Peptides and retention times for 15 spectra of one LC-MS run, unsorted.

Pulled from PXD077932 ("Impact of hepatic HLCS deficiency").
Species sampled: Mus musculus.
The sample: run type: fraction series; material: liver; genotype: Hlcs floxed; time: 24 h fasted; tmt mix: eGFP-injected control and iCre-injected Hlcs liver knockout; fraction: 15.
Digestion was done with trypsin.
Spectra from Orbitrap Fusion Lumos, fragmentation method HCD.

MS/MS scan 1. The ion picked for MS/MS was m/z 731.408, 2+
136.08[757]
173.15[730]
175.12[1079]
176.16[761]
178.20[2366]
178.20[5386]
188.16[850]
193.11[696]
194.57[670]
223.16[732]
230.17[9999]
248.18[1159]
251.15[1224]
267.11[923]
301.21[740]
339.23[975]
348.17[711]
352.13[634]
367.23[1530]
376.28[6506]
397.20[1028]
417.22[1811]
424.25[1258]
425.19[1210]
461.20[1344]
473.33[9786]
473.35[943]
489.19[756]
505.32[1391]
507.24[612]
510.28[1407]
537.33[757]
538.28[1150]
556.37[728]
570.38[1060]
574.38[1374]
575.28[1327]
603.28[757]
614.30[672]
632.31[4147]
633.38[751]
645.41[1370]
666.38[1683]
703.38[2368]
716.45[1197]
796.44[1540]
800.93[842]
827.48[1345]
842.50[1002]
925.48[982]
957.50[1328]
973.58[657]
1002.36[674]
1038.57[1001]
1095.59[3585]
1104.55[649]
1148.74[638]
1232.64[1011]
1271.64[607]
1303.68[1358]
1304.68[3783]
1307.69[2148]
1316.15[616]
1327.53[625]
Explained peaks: [(376.28, "y1"), (505.32, "y2"), (633.38, "y3"), (796.44, "y4"), (925.48, "y5"), (1038.57, "y6"), (1095.59, "y7"), (367.23, "b1"), (424.25, "b2"), (537.33, "b3"), (666.38, "b4"), (957.50, "b6"), (339.23, "a1"), (136.08, "imm. Y"), (230.17, "cleaved tag")]
Hits:
1) [TMT6plex]-HGIEYQEK[TMT6plex] (99%)
RT (min): 29.7

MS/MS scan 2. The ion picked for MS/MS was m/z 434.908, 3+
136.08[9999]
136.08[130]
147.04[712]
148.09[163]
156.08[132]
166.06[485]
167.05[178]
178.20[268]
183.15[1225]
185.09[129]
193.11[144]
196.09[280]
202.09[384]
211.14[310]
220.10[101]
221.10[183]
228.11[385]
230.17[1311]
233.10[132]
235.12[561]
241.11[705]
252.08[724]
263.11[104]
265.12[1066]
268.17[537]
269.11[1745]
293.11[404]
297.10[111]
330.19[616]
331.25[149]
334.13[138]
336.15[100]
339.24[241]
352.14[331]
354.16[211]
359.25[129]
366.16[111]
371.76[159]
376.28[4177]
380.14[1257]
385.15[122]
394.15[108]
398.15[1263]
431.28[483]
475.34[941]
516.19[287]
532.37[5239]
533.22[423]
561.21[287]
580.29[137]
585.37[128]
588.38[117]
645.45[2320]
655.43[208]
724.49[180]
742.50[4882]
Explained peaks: [(376.28, "y1"), (475.34, "y2"), (532.37, "y3"), (645.45, "y4"), (742.50, "y5"), (371.76, "y5^2+"), (293.11, "b2"), (561.21, "b4"), (359.25, "y1-17"), (265.12, "a2"), (533.22, "a4"), (183.15, "internal-PL-28"), (211.14, "internal-PL"), (235.12, "internal-HP"), (241.11, "internal-MH-28"), (268.17, "internal-PLG"), (269.11, "internal-MH"), (366.16, "internal-MHP"), (380.14, "internal-EMH-18"), (398.15, "internal-EMH"), (136.08, "imm. Y"), (230.17, "cleaved tag")]
Hits:
1) YEMHPLGVK[TMT6plex] (99%)
RT (min): 40.6

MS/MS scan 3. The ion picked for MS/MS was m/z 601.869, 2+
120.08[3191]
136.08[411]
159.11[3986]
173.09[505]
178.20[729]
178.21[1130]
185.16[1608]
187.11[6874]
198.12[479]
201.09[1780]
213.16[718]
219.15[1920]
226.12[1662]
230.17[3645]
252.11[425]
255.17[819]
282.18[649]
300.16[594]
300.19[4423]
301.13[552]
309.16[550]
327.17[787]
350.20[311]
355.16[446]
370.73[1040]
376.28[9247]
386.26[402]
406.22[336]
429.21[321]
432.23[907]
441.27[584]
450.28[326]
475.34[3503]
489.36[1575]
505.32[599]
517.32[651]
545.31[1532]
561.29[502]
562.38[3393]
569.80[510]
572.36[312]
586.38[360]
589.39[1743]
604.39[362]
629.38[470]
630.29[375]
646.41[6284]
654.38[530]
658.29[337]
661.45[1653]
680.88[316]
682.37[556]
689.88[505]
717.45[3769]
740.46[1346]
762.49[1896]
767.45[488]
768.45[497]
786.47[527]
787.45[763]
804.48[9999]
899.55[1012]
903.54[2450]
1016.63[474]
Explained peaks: [(376.28, "y1"), (475.34, "y2"), (589.39, "y3"), (646.41, "y4"), (717.45, "y5"), (804.48, "y6"), (903.54, "y7"), (1016.63, "y8"), (187.11, "b2"), (300.19, "b3"), (572.36, "y3-17"), (629.38, "y4-17"), (786.47, "y6-18"), (787.45, "y6-17"), (282.18, "b3-18"), (159.11, "a2"), (185.16, "internal-VL-28"), (213.16, "internal-VL"), (230.17, "cleaved tag")]
Hits:
1) SVLVSAGNVK[TMT6plex] (99%)
RT (min): 37.7

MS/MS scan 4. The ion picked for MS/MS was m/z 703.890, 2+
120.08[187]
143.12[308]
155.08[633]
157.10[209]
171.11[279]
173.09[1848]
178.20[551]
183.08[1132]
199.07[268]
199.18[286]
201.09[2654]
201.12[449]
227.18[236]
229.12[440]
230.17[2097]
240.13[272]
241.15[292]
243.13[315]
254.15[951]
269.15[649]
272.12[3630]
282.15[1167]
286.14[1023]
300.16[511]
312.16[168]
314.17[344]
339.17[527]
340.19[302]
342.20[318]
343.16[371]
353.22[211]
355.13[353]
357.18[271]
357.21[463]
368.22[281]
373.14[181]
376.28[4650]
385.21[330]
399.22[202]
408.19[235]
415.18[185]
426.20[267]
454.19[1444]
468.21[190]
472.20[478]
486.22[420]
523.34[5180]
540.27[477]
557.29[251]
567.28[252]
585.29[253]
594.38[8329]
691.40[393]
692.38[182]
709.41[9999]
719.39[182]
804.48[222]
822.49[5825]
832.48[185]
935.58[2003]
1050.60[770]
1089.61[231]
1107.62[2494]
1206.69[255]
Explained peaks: [(376.28, "y1"), (523.34, "y2"), (594.38, "y3"), (709.41, "y4"), (822.49, "y5"), (935.58, "y6"), (1050.60, "y7"), (1107.62, "y8"), (1206.69, "y9"), (201.09, "b2"), (300.16, "b3"), (357.18, "b4"), (472.20, "b5"), (585.29, "b6"), (691.40, "y4-18"), (692.38, "y4-17"), (804.48, "y5-18"), (1089.61, "y8-18"), (183.08, "b2-18"), (282.15, "b3-18"), (339.17, "b4-18"), (454.19, "b5-18"), (567.28, "b6-18"), (173.09, "a2"), (557.29, "a6"), (143.12, "internal-AV-28"), (157.10, "internal-VG"), (171.11, "internal-AV"), (199.18, "internal-LL-28"), (201.12, "internal-DL-28"), (227.18, "internal-LL"), (229.12, "internal-DL"), (272.12, "internal-VGD"), (286.14, "internal-GDL"), (342.20, "internal-DLL"), (343.16, "internal-AVGD"), (385.21, "internal-VGDL"), (399.22, "internal-GDLL"), (120.08, "imm. F"), (230.17, "cleaved tag")]
Hits:
1) EAVGDLLDAFK[TMT6plex] (99%)
RT (min): 70.4

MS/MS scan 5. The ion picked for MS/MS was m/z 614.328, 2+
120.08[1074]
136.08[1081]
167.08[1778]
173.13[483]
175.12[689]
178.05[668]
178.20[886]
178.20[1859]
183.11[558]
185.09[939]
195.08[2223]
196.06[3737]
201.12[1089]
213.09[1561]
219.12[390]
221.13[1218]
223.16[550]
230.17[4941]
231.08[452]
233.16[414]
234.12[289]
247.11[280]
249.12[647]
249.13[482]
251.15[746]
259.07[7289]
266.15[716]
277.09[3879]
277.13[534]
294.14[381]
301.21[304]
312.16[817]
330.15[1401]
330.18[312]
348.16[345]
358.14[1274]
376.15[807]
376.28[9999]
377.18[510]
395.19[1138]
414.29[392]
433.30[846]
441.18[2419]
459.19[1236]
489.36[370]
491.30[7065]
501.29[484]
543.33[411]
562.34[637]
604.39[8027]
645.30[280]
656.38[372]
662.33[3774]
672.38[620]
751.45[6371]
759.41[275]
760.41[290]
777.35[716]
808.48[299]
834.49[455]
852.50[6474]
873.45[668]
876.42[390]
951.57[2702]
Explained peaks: [(376.28, "y1"), (491.30, "y2"), (604.39, "y3"), (751.45, "y4"), (852.50, "y5"), (951.57, "y6"), (277.09, "b2"), (376.15, "b3"), (834.49, "y5-18"), (213.09, "b2-64"), (259.07, "b2-18"), (312.16, "b3-64"), (358.14, "b3-18"), (459.19, "b4-18"), (348.16, "a3"), (173.13, "internal-VT-28"), (183.11, "internal-VT-18"), (201.12, "internal-VT"), (219.12, "internal-M[Oxidation]V-28"), (221.13, "internal-TF-28"), (247.11, "internal-M[Oxidation]V"), (249.12, "internal-TF"), (120.08, "imm. F"), (230.17, "cleaved tag")]
Hits:
1) EM[Oxidation]VTFLDK[TMT6plex] (99%)
RT (min): 54.1

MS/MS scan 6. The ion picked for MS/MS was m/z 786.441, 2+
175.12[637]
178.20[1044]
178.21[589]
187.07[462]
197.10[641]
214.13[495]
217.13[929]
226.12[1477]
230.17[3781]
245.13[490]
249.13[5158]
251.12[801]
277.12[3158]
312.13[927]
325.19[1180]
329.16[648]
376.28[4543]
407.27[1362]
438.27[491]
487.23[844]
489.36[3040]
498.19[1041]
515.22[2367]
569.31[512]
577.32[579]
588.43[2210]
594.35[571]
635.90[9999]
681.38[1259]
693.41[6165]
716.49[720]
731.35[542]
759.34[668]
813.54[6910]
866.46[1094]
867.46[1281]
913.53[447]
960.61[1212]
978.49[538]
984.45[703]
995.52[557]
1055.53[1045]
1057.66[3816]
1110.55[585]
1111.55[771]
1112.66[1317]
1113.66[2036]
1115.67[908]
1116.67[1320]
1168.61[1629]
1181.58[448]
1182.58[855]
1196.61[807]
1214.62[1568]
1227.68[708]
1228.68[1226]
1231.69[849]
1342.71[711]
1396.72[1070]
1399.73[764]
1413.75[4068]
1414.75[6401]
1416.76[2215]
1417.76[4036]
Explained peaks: [(376.28, "y1"), (489.36, "y2"), (588.43, "y3"), (716.49, "y4"), (813.54, "y5"), (960.61, "y6"), (1057.66, "y7"), (635.90, "y9^2+"), (693.41, "y10^2+"), (187.07, "b2"), (515.22, "b5"), (759.34, "b7"), (984.45, "b9"), (1196.61, "b11"), (498.19, "b5-17"), (487.23, "a5"), (731.35, "a7"), (1168.61, "a11"), (214.13, "internal-GR"), (217.13, "internal-PF-28"), (226.12, "internal-PQ"), (245.13, "internal-PF"), (325.19, "internal-PQV"), (329.16, "internal-DGR"), (438.27, "internal-PQVI"), (569.31, "internal-PFPQV"), (230.17, "cleaved tag")]
Hits:
1) ADDGRPFPQVIK[TMT6plex] (99%)
RT (min): 49.8

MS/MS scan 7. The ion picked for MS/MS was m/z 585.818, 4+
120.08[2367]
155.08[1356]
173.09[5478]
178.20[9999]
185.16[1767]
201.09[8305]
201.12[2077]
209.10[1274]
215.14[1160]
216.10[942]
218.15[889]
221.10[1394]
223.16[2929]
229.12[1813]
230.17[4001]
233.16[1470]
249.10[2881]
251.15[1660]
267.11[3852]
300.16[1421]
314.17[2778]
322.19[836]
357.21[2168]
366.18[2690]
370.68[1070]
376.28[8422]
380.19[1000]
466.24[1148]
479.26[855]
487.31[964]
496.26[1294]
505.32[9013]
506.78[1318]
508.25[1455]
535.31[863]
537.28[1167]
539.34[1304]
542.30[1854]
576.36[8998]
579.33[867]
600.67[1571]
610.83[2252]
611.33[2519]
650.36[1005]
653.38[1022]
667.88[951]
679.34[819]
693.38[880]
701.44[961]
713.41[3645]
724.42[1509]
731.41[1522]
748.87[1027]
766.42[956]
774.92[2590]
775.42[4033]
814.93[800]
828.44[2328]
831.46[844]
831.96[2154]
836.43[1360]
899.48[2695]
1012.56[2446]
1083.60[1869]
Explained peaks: [(376.28, "y1"), (505.32, "y2"), (576.36, "y3"), (713.41, "y4"), (357.21, "y4^2+"), (828.44, "y5"), (899.48, "y6"), (1012.56, "y7"), (506.78, "y7^2+"), (1083.60, "y8"), (542.30, "y8^2+"), (610.83, "y9^2+"), (774.92, "y12^2+"), (831.46, "y13^2+"), (201.09, "b2"), (314.17, "b3"), (679.34, "b6"), (487.31, "y2-18"), (173.09, "a2"), (201.12, "internal-IS"), (209.10, "internal-HA"), (216.10, "internal-SQ"), (223.16, "internal-HI-28"), (229.12, "internal-VE"), (249.10, "internal-EH-18"), (251.15, "internal-HI"), (267.11, "internal-EH"), (300.16, "internal-LAD"), (322.19, "internal-LHA"), (366.18, "internal-VEH"), (380.19, "internal-EHI"), (466.24, "internal-HISQ"), (479.26, "internal-LVEH"), (230.17, "cleaved tag"), (611.33, "y9^2+ M+1"), (775.42, "y12^2+ M+1")]
Hits:
1) AELVEHISQLHALADHAEK[TMT6plex] (99%)
RT (min): 55.8

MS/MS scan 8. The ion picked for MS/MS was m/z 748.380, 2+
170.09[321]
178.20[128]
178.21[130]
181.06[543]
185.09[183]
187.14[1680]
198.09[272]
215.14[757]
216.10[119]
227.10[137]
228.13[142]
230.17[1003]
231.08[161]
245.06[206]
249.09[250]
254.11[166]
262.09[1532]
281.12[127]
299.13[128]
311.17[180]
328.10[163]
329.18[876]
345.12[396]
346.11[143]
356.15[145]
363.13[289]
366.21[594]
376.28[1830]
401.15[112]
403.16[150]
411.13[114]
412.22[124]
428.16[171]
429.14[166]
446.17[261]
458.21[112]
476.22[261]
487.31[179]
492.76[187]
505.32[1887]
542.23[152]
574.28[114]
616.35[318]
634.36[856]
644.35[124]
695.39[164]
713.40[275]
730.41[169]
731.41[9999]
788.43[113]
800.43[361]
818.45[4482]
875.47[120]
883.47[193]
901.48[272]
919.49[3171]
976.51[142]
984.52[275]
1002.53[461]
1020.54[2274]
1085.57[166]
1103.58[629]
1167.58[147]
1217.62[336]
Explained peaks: [(376.28, "y1"), (505.32, "y2"), (634.36, "y3"), (731.41, "y4"), (818.45, "y5"), (919.49, "y6"), (1020.54, "y7"), (1167.58, "y8"), (215.14, "b2"), (329.18, "b3"), (476.22, "b4"), (487.31, "y2-18"), (616.35, "y3-18"), (713.40, "y4-18"), (800.43, "y5-18"), (901.48, "y6-18"), (1002.53, "y7-18"), (1103.58, "y8-64"), (1217.62, "y9-64"), (311.17, "b3-18"), (412.22, "b4-64"), (458.21, "b4-18"), (187.14, "a2"), (185.09, "internal-SP"), (227.10, "internal-PE"), (228.13, "internal-LN"), (231.08, "internal-M[Oxidation]T-18"), (249.09, "internal-M[Oxidation]T"), (262.09, "internal-NM[Oxidation]"), (345.12, "internal-NM[Oxidation]T-18"), (356.15, "internal-PEE"), (363.13, "internal-NM[Oxidation]T"), (230.17, "cleaved tag")]
Hits:
1) TLNM[Oxidation]TTSPEEK[TMT6plex] (99%)
RT (min): 24.3

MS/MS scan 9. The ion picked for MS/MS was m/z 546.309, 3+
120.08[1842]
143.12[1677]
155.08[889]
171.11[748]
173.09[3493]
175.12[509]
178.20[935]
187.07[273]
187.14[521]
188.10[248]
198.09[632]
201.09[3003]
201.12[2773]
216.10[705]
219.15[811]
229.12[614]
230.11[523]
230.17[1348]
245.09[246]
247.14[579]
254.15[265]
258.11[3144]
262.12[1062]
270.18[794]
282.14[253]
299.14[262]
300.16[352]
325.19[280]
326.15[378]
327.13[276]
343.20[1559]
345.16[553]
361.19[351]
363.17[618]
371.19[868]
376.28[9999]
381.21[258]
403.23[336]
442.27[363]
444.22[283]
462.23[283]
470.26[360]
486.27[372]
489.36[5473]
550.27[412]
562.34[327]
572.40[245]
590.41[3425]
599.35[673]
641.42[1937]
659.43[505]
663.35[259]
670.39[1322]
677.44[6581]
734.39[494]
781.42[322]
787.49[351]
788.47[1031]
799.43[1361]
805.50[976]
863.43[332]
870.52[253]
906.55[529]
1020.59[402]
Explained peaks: [(376.28, "y1"), (489.36, "y2"), (590.41, "y3"), (677.44, "y4"), (805.50, "y5"), (906.55, "y6"), (1020.59, "y7"), (201.09, "b2"), (258.11, "b3"), (371.19, "b4"), (470.26, "b5"), (572.40, "y3-18"), (659.43, "y4-18"), (787.49, "y5-18"), (788.47, "y5-17"), (173.09, "a2"), (230.11, "a3"), (343.20, "a4"), (442.27, "a5"), (143.12, "internal-GI-28"), (171.11, "internal-GI"), (187.07, "internal-EG"), (188.10, "internal-NT-28"), (198.09, "internal-NT-18"), (216.10, "internal-NT"), (219.15, "internal-VF-28"), (247.14, "internal-VF"), (262.12, "internal-FN"), (270.18, "internal-GIV"), (282.14, "internal-EGI-18"), (300.16, "internal-EGI"), (345.16, "internal-FNT-18"), (361.19, "internal-VFN"), (363.17, "internal-FNT"), (462.23, "internal-VFNT"), (120.08, "imm. F"), (230.17, "cleaved tag")]
Hits:
1) AEGIVFNTQSTIK[TMT6plex] (99%)
RT (min): 54.6

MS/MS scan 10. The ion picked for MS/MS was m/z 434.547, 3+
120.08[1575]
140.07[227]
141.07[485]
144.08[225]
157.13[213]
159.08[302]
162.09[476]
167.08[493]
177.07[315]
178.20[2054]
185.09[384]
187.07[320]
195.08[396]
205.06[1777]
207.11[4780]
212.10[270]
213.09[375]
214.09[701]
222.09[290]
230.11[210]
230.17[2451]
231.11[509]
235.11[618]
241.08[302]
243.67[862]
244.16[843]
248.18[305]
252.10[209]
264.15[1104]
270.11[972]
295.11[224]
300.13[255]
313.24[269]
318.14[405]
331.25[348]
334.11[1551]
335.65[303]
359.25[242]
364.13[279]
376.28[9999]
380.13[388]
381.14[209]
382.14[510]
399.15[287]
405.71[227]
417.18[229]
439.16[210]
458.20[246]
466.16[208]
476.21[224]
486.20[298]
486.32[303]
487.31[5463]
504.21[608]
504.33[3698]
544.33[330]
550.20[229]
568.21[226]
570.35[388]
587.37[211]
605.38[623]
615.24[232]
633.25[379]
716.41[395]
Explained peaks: [(376.28, "y1"), (504.33, "y2"), (605.38, "y3"), (235.11, "b2"), (382.14, "b3"), (439.16, "b4"), (568.21, "b5"), (359.25, "y1-17"), (486.32, "y2-18"), (487.31, "y2-17"), (244.16, "y2-17^2+"), (587.37, "y3-18"), (716.41, "y4-18"), (318.14, "b3-64"), (364.13, "b3-18"), (504.21, "b5-64"), (550.20, "b5-18"), (633.25, "b6-64"), (207.11, "a2"), (159.08, "internal-GE-28"), (177.07, "internal-M[Oxidation]G-28"), (187.07, "internal-GE"), (205.06, "internal-M[Oxidation]G"), (212.10, "internal-TQ-18"), (230.11, "internal-TQ"), (295.11, "internal-FM[Oxidation]"), (334.11, "internal-M[Oxidation]GE"), (120.08, "imm. F"), (230.17, "cleaved tag")]
Hits:
1) SFM[Oxidation]GEETQK[TMT6plex] (99%)
RT (min): 24.6

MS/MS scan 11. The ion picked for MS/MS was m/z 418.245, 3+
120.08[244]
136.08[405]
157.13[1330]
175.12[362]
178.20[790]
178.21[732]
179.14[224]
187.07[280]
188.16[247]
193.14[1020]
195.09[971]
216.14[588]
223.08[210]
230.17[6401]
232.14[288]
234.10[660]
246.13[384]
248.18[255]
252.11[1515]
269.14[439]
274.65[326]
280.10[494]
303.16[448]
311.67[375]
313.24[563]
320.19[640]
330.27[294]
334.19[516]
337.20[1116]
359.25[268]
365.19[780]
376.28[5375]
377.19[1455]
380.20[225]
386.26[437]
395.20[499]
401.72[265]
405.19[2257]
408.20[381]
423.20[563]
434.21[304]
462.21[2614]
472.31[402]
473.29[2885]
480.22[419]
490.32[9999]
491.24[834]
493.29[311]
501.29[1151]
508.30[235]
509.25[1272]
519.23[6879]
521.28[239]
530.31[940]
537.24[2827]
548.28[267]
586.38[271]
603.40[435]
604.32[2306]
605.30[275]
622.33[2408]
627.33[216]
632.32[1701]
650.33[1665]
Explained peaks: [(376.28, "y1"), (490.32, "y2"), (603.40, "y3"), (187.07, "b2"), (423.20, "b4"), (480.22, "b5"), (537.24, "b6"), (650.33, "b7"), (359.25, "y1-17"), (472.31, "y2-18"), (473.29, "y2-17"), (586.38, "y3-17"), (405.19, "b4-18"), (462.21, "b5-18"), (519.23, "b6-18"), (632.32, "b7-18"), (395.20, "a4"), (509.25, "a6"), (622.33, "a7"), (195.09, "internal-HG"), (252.11, "internal-HGG"), (365.19, "internal-HGGL"), (230.17, "cleaved tag")]
Hits:
1) EGVHGGLINK[TMT6plex] (99%)
RT (min): 32.0

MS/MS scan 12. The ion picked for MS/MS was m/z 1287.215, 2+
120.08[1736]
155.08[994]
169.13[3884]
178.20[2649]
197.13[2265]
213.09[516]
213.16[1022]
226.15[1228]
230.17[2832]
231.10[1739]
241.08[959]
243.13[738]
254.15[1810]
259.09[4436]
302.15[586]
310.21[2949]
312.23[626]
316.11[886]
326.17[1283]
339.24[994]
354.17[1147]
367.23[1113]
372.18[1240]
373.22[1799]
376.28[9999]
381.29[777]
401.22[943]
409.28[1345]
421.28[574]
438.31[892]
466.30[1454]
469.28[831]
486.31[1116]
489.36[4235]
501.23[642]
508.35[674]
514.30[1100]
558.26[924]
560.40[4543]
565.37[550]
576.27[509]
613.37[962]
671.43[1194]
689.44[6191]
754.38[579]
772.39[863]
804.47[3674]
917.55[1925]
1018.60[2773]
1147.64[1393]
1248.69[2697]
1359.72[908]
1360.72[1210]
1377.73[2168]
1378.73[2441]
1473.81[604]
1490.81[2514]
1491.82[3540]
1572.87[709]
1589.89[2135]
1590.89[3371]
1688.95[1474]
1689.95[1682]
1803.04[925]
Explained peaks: [(376.28, "y1"), (489.36, "y2"), (560.40, "y3"), (689.44, "y4"), (804.47, "y5"), (917.55, "y6"), (1018.60, "y7"), (1147.64, "y8"), (1248.69, "y9"), (1377.73, "y10"), (1490.81, "y11"), (1589.89, "y12"), (1688.95, "y13"), (259.09, "b2"), (372.18, "b3"), (576.27, "b5"), (772.39, "b7"), (671.43, "y4-18"), (1359.72, "y10-18"), (241.08, "b2-18"), (354.17, "b3-18"), (501.23, "b4-18"), (558.26, "b5-18"), (754.38, "b7-18"), (231.10, "a2"), (155.08, "internal-GP"), (169.13, "internal-PV-28"), (197.13, "internal-PV"), (213.16, "internal-VL"), (243.13, "internal-EI"), (254.15, "internal-GPV"), (302.15, "internal-FGP"), (310.21, "internal-PVL"), (312.23, "internal-VLV"), (316.11, "internal-DEA"), (367.23, "internal-GPVL"), (401.22, "internal-FGPV"), (409.28, "internal-PVLV"), (508.35, "internal-PVLVV"), (120.08, "imm. F"), (230.17, "cleaved tag"), (1360.72, "y10-18 M+1"), (1378.73, "y10 M+1"), (1491.82, "y11 M+1"), (1590.89, "y12 M+1"), (1689.95, "y13 M+1")]
Hits:
1) EEIFGPVLVVLETETLDEAIK[TMT6plex] (99%)
RT (min): 81.7

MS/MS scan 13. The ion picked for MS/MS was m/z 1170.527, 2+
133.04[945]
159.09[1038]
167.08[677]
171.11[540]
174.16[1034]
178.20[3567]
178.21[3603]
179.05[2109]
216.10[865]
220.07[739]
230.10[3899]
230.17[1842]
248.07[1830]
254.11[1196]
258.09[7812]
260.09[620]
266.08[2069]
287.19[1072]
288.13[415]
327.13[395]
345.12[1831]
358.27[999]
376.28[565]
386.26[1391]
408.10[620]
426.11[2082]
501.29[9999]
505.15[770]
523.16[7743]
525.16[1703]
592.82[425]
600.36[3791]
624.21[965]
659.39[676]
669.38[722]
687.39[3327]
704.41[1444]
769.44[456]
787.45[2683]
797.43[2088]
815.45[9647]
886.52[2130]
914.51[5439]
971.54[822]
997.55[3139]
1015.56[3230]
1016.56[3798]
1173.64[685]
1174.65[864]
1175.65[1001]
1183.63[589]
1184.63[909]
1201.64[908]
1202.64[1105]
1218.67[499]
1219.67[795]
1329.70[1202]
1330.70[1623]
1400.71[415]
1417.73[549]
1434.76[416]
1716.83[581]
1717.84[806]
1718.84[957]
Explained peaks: [(179.05, "y1"), (266.08, "y2"), (426.11, "y3"), (523.16, "y4"), (624.21, "y5"), (287.19, "b1"), (386.26, "b2"), (501.29, "b3"), (600.36, "b4"), (687.39, "b5"), (815.45, "b6"), (914.51, "b7"), (1015.56, "b8"), (1201.64, "b9"), (1329.70, "b10"), (1716.83, "b14"), (248.07, "y2-18"), (408.10, "y3-18"), (505.15, "y4-18"), (669.38, "b5-18"), (797.43, "b6-18"), (997.55, "b8-18"), (1183.63, "b9-18"), (358.27, "a2"), (659.39, "a5"), (787.45, "a6"), (886.52, "a7"), (1173.64, "a9"), (216.10, "internal-SQ"), (230.10, "internal-PC[Carbamidomethyl]-28"), (258.09, "internal-PC[Carbamidomethyl]"), (288.13, "internal-TW"), (345.12, "internal-PC[Carbamidomethyl]S"), (133.04, "imm. C(cam)"), (159.09, "imm. W"), (230.17, "cleaved tag"), (1016.56, "b8 M+1"), (1174.65, "a9 M+1"), (1175.65, "a9 M+2"), (1202.64, "b9 M+1"), (1330.70, "b10 M+1"), (1717.84, "b14 M+1"), (1718.84, "b14 M+2")]
Hits:
1) [TMT6plex]-GVDVSQVTWQSQGDTPC[Carbamidomethyl]SC[Carbamidomethyl] (99%)
RT (min): 58.4

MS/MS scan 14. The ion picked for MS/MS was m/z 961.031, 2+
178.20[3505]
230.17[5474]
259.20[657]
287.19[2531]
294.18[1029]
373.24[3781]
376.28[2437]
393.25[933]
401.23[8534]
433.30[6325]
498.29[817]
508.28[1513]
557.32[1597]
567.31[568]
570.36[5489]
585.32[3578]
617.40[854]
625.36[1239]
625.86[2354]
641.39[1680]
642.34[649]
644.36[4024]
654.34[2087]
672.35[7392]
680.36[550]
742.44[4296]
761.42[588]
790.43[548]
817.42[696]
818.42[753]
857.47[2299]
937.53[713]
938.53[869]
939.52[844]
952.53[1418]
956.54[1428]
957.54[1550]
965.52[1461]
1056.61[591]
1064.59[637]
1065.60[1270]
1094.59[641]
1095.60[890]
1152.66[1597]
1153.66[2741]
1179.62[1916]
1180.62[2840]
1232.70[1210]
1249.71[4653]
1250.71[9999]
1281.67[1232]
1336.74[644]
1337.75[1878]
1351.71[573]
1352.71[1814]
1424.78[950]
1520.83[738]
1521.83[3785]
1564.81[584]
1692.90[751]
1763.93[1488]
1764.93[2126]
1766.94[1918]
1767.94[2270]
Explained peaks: [(376.28, "y1"), (433.30, "y2"), (570.36, "y3"), (641.39, "y4"), (742.44, "y5"), (857.47, "y6"), (956.54, "y7"), (1152.66, "y9"), (1249.71, "y10"), (625.36, "y10^2+"), (1336.74, "y11"), (1520.83, "y13"), (287.19, "b1"), (401.23, "b2"), (498.29, "b3"), (585.32, "b4"), (672.35, "b5"), (965.52, "b8"), (1064.59, "b9"), (1179.62, "b10"), (1351.71, "b12"), (938.53, "y7-18"), (567.31, "b4-18"), (654.34, "b5-18"), (259.20, "a1"), (373.24, "a2"), (557.32, "a4"), (644.36, "a5"), (937.53, "a8"), (952.53, "prec-17^2+"), (294.18, "internal-PPV"), (393.25, "internal-PPVV"), (508.28, "internal-PPVVD"), (230.17, "cleaved tag"), (957.54, "y7 M+1")]
Hits:
1) [TMT6plex]-GNPSSPPVVDTAHGK[TMT6plex] (99%)
RT (min): 32.5

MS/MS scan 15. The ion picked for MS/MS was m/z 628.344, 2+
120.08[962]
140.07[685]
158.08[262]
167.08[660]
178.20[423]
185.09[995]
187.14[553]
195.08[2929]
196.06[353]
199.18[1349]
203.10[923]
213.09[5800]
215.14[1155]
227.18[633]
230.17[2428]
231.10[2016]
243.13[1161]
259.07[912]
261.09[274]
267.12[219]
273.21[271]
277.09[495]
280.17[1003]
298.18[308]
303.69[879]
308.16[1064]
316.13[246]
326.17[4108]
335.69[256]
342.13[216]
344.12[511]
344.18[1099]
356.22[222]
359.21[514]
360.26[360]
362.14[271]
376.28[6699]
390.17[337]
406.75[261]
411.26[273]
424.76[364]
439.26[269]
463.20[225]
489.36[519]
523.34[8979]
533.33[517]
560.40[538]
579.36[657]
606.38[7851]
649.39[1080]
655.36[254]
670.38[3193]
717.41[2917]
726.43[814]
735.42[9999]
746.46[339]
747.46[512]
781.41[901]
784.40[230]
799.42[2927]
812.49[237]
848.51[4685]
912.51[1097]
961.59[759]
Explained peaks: [(376.28, "y1"), (523.34, "y2"), (670.38, "y3"), (799.42, "y4"), (912.51, "y5"), (231.10, "b2"), (344.18, "b3"), (606.38, "y3-64"), (735.42, "y4-64"), (781.41, "y4-18"), (848.51, "y5-64"), (961.59, "y6-64"), (213.09, "b2-18"), (326.17, "b3-18"), (439.26, "b4-18"), (203.10, "a2"), (187.14, "internal-TL-28"), (199.18, "internal-LL-28"), (215.14, "internal-TL"), (227.18, "internal-LL"), (243.13, "internal-LE"), (259.07, "internal-EM[Oxidation]-18"), (277.09, "internal-EM[Oxidation]"), (356.22, "internal-LLE"), (390.17, "internal-LEM[Oxidation]"), (120.08, "imm. F"), (230.17, "cleaved tag")]
Hits:
1) ETLLEM[Oxidation]FK[TMT6plex] (99%)
RT (min): 62.5